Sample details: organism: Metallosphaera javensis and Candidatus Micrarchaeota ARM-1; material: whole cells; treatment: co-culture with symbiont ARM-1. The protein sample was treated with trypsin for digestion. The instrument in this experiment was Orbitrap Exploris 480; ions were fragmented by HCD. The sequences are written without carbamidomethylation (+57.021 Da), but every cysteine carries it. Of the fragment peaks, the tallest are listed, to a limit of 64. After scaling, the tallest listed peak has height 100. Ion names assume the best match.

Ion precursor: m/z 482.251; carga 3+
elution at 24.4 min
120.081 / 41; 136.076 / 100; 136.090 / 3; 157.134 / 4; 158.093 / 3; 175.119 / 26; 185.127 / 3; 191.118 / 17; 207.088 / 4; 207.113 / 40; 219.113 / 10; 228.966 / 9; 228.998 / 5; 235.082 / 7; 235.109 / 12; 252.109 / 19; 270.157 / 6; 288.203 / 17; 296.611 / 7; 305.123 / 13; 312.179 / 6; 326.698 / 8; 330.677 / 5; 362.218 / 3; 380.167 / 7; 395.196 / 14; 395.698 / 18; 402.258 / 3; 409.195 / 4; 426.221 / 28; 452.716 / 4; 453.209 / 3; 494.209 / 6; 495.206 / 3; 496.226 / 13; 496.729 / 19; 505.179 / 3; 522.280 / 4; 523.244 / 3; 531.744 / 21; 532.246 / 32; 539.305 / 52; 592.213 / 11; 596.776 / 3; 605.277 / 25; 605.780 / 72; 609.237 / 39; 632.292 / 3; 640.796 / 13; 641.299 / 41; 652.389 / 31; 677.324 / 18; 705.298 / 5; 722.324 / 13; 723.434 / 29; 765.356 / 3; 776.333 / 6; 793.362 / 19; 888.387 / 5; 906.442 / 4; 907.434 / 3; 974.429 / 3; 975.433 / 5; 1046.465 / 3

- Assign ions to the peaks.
  y1-NH3 at 158.093 | y1 at 175.119 | b2-NH3 at 235.082 | b2 at 252.109 | y4++ at 270.157 | b5-NH3++ at 296.611 | b5++ at 305.123 | y2 at 312.179 | y5++ at 326.698 | y6++ at 362.218 | b3 at 380.167 | y3-NH3 at 409.195 | y3 at 426.221 | b4 at 494.209 | y4-NH3 at 522.280 | y4 at 539.305 | b5-NH3 at 592.213 | b5 at 609.237 | y5 at 652.389 | b6-NH3 at 705.298 | b6 at 722.324 | y6 at 723.434 | b7-NH3 at 776.333 | b7 at 793.362 | b8 at 906.442

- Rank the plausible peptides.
  NHQNDLAILNHR (very strong, 99%)